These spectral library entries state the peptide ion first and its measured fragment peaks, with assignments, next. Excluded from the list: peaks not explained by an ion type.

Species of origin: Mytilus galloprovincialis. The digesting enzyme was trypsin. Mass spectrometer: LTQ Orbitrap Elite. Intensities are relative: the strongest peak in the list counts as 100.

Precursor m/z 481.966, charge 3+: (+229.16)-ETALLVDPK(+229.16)
#1 230.170	16.5 whole tag
#2 376.276	18.6 y1
#3 460.259	16.3 b2
#4 473.328	100.0 y2
#5 503.305	14.4 a3
#6 531.296	42.4 b3
#7 588.358	11.6 y3
#8 616.385	9.6 a4
#9 644.380	77.0 b4
#10 739.450	8.0 b5-H2O
#11 757.464	24.1 b5
#12 971.563	11.9 b7
Assignment confidence: secure

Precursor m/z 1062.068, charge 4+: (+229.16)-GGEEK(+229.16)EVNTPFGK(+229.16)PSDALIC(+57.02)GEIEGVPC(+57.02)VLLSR
#1 175.119	8.9 y1
#2 187.072	3.6 int. GE
#3 230.170	24.9 whole tag
#4 258.091	5.1 int. PC(+57.02)
#5 300.118	3.4 int. PSD
#6 300.156	4.7 int. DAL
#7 347.103	6.9 int. C(+57.02)GE
#8 357.160	6.2 int. VPC(+57.02)
#9 460.187	3.8 int. IC(+57.02)GE
#10 470.244	8.2 int. PC(+57.02)VL
#11 488.320	6.1 y4
#12 659.409	4.2 int. PFGK(+229.16)
#13 747.417	9.5 y6
#14 827.447	7.0 y7-NH3
#15 844.470	100.0 y7
#16 943.537	7.0 y8
#17 1000.560	48.1 y9
#18 1088.600	4.3 b6
#19 1111.587	4.0 y10-H2O
#20 1129.601	53.5 y10
#21 1187.660	4.2 b7
#22 1242.681	37.5 y11
#23 1273.704	4.3 a8
#24 1301.708	16.9 b8
#25 1371.724	7.0 y12
#26 1402.746	6.6 b9
#27 1428.747	51.6 y13
#28 1588.783	68.7 y14
#29 1701.868	51.0 y15
#30 1703.878	4.1 b12
#31 1814.933	5.9 y16
#32 1885.978	19.5 y17
Assignment confidence: secure